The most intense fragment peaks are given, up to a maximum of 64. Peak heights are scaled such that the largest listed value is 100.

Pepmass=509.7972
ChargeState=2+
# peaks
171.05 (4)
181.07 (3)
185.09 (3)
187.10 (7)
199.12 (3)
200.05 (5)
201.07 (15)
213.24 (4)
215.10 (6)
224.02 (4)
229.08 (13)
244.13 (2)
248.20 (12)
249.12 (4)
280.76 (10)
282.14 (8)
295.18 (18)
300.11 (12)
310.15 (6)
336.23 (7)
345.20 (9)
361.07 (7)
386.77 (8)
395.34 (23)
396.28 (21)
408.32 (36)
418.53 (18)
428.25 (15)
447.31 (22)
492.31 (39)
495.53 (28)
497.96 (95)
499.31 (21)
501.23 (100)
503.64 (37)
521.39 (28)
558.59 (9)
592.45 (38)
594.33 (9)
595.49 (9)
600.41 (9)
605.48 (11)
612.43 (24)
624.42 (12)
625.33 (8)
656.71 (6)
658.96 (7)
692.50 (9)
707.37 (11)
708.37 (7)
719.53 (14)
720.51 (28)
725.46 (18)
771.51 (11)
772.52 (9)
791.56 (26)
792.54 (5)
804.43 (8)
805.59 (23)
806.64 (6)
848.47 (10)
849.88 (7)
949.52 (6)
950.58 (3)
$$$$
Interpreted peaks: 248.20 is y2+ +PK[+4.0251]; 395.34 is y3+ +F; 605.48 is y5+ +PL; 719.53 is y6+ +N; 848.47 is y7+ +E; 171.05 is b2+ +GL; 300.11 is b3+ +E; 624.42 is b6+ +NPL; 771.51 is b7+ +F; 282.14 is b3-H2O+; 501.23 is precursor-H2O++
Interpretation: GLENPLFPK[+4.0251] (98%)
Modified residues: a SILAC label on K9
Monoisotopic mass: 1017.5797 Da
Share of listed intensity explained: 22%
Backbone bonds with an ion: 5 of 8
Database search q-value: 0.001
Measured neutral mass: 1017.580 Da
Residues the ladder does not order: G1-L2, P5-L6, P8-K9

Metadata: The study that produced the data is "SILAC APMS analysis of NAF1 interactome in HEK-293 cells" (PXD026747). This one is from Homo sapiens. SILAC (light/medium/heavy) GFP-Trap IP, SDS-PAGE, ten gel slices, in-gel trypsin digestion, nanoLC on LTQ Orbitrap Elite, CID in ion trap. Experimental condition: strain: Flp-In T-REx 293; material: cells; time: 3 h induction. Proteolytic enzyme: trypsin. The instrument used was LTQ Orbitrap Elite. The fragment scans are low resolution (about ±0.5 m/z).